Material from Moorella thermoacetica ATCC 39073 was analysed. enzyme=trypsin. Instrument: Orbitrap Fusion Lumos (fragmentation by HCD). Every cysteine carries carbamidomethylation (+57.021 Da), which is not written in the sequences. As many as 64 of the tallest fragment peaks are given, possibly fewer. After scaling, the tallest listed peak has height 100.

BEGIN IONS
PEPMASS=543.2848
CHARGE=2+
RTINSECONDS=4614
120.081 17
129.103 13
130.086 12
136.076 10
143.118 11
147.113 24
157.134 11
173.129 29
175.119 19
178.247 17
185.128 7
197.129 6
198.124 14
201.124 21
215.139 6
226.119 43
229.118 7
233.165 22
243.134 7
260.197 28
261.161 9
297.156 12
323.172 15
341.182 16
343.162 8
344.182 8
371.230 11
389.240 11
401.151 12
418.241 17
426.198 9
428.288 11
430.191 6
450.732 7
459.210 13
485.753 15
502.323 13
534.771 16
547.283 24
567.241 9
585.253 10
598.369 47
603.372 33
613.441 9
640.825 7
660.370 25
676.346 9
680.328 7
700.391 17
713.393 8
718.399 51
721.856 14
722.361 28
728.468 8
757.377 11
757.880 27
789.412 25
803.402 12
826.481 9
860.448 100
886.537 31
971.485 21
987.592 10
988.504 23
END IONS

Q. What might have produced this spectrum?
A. PQAEIEAATR
Confidence: 99%

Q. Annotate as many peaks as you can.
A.
175.119,y1
198.124,a2
226.119,b2
297.156,b3
418.241,y4
426.198,b4
485.753,y9-H2O++
534.771,p-NH3++
547.283,y5
660.370,y6
789.412,y7
860.448,y8
971.485,y9-NH3
988.504,y9